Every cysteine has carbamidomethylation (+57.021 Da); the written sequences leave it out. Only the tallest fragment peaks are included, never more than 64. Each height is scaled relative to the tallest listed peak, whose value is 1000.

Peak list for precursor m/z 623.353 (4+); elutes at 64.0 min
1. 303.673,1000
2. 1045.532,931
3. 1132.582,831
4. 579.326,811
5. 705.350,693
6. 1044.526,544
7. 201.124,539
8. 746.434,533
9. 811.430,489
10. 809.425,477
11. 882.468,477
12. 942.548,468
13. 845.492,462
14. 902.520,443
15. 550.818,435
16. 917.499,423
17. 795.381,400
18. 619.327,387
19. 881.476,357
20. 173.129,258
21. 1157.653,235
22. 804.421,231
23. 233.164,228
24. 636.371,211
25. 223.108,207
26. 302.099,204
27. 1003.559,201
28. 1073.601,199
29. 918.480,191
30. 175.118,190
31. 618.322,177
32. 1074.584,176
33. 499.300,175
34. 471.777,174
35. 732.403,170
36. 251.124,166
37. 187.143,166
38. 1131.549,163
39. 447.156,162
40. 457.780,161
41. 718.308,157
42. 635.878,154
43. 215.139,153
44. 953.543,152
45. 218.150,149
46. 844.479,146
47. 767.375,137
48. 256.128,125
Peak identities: 201.124 -> y(2)-NH3, 218.150 -> y(2), 256.128 -> int GPT, 471.777 -> b(9) 2+, 550.818 -> y(11) 2+, 579.326 -> y(12) 2+, 635.878 -> y(13) 2+, 746.434 -> y(7), 902.520 -> y(9), 942.548 -> b(9), 1003.559 -> y(10), 1073.601 -> b(10), 1157.653 -> y(12)
Sequences that fit: {"VGKRPIGSFMFLGPTGVGKTELAK": "probable"}
Measured neutral mass: 2489.383 Da; Order not fixed by the main ion series: V1-F9, G16-V17, G18-L22, A23-K24

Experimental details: Sample from Streptococcus mutans serotype C. Protease for the digest: trypsin. Spectrometer: Q Exactive HF.